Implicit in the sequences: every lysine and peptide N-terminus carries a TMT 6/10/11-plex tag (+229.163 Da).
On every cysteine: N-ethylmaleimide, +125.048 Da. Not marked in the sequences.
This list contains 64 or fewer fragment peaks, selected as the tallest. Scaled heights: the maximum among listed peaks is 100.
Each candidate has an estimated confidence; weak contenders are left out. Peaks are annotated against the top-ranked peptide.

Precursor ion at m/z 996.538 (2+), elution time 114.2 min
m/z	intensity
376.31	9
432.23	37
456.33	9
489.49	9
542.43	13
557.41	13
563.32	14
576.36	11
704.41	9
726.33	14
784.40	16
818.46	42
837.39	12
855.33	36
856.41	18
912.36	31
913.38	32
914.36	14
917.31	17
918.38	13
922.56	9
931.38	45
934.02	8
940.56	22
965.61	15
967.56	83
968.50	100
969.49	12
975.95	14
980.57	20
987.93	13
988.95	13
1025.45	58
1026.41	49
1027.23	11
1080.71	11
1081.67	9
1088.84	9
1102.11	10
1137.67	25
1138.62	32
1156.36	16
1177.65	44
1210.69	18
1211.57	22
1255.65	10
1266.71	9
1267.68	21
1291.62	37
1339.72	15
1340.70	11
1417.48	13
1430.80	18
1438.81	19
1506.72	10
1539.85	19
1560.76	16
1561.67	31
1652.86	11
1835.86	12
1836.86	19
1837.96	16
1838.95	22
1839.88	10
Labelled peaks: y3 at 576.36, y6 at 967.56, y7 at 1080.71, y8 at 1137.67, y9 at 1266.71, y11 at 1560.76, b2 at 432.23, b3 at 563.32, b4 at 726.33, b5 at 855.33, b6 at 912.36, b7 at 1025.45, b5-18 at 837.39, b5 iso1 at 856.41, y7 iso1 at 1081.67
Proposed peptide: SDMYEGLPFFSKL
Reliability: confident, 99%
Other possibilities: none in contention
PTMs: only the fixed ones | Monoisotopic mass: 1991.0480 Da | Explained intensity: 28% | Backbone bonds with an ion: 7 of 12 | Protein match: Calcium-independent phospholipase A2-gamma (Pnpla8, Q8K1N1) | Neutral mass: 1991.061 Da | Residues whose order the peaks leave open: S1-D2, P8-F10, S11-L13

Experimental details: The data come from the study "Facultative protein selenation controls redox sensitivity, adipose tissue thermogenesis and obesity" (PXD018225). Sample: Mus musculus. Digest: trypsin. Tandem mass spectra were obtained on LTQ Orbitrap Velos by means of CID fragmentation. Expect fragment mass errors of up to 0.5 m/z.